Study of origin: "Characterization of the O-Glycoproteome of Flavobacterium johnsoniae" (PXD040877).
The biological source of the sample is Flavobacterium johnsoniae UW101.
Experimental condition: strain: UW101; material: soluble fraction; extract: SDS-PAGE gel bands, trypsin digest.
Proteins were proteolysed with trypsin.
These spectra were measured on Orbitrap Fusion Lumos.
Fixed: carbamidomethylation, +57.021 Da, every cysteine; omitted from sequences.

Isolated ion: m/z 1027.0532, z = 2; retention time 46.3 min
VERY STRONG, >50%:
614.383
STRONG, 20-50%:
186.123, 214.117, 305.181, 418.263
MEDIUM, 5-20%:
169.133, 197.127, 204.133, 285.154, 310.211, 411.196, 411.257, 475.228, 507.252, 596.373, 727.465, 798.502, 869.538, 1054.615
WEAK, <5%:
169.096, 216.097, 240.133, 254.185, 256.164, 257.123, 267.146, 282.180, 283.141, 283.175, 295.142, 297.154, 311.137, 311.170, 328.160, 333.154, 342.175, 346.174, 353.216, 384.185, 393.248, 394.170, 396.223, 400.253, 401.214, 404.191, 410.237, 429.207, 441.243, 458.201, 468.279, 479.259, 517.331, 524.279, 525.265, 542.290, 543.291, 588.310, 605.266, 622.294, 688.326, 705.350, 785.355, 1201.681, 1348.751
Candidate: NVAGSLYFFGQAAIPVITGK
P(correct): 0.99
Alternative assignments: -
PTMs: none
Formula: C97H149N23O26
Precursor mass error: -6.1 ppm
Backbone bonds with an ion: 16 of 19
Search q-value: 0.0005
Protein's organism: Flavobacterium johnsoniae
Specificity: one end was not made by the enzyme
Residues the ladder does not order: N1-V2, G10-Q11, G19-K20
Peak identities: 204.133: y_2, 305.181: y_3, 418.263: y_4, 517.331: y_5, 614.383: y_6, 727.465: y_7, 798.502: y_8, 869.538: y_9, 1054.615: y_11, 1201.681: y_12, 1348.751: y_13, 214.117: b_2, 285.154: b_3, 342.175: b_4, 429.207: b_5, 542.290: b_6, 705.350: b_7, 400.253: y_4-H2O, 596.373: y_6-H2O, 267.146: b_3-H2O, 411.196: b_5-H2O, 524.279: b_6-H2O, 525.265: b_6-NH3, 688.326: b_7-NH3, 186.123: a_2, 401.214: a_5, 169.133: internal-PV-CO, 197.127: internal-PV, 216.097: internal-AGS, 256.164: internal-AAI, 257.123: internal-GQA, 282.180: internal-AIP, 283.141: internal-YF-CO, 295.142: internal-FF, 310.211: internal-IPV, 311.137: internal-YF, 328.160: internal-GQAA, 333.154: internal-FGQ, 353.216: internal-AAIP, 404.191: internal-FGQA, 411.257: internal-PVIT, 458.201: internal-YFF, 468.279: internal-PVITG